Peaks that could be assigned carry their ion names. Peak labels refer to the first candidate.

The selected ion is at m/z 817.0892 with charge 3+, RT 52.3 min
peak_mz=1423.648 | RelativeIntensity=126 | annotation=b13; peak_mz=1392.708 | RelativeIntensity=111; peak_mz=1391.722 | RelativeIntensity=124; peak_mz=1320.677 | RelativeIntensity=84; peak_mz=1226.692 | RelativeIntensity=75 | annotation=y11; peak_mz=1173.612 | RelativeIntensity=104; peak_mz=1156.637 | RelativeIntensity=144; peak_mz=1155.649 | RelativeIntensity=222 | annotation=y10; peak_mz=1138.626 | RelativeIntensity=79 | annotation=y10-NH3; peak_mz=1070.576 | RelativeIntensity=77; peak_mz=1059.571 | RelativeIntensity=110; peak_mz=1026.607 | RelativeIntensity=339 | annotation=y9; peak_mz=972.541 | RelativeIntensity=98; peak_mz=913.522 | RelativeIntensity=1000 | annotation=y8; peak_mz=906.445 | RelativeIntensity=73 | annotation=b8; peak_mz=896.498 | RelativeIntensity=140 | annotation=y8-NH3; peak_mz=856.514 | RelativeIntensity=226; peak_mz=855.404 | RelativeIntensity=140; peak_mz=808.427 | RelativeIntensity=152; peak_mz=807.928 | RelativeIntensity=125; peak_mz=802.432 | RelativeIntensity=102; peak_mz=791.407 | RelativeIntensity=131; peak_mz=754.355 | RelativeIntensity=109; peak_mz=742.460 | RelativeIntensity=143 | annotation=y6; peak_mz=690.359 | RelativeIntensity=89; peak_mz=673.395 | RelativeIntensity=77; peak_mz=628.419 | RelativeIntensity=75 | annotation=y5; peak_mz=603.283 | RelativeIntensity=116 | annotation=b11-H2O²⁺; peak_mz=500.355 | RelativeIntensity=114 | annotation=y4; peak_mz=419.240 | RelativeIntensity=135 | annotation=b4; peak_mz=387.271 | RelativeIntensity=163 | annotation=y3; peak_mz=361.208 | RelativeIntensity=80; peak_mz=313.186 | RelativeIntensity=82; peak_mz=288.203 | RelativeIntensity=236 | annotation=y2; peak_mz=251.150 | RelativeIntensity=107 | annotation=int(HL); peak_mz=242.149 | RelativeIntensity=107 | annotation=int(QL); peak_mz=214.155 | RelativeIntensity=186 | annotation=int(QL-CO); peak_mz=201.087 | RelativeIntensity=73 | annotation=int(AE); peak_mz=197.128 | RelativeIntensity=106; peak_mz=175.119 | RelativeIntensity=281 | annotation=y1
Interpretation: APHLPFDQTDTAELGNNQLVIR (99%)
Modified residues: none
Chemical formula: C107H169N31O35
Matched intensity: 63%
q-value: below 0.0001
From protein: Glucose-6-phosphate 1-dehydrogenase (zwf, Q0RH17)
Position in protein: 379-400
Taxon: Frankia alni
Precursor neutral mass: 2448.246 Da
Order not shown by the fragments: A1-L4, P5-Q8, T9-T11, G15-N16

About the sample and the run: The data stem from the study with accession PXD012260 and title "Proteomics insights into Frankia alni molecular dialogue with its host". The sample was obtained from Frankia alni ACN14a. Sample details: strain: ACN14a. Protease used: trypsin. Instrument: Q Exactive.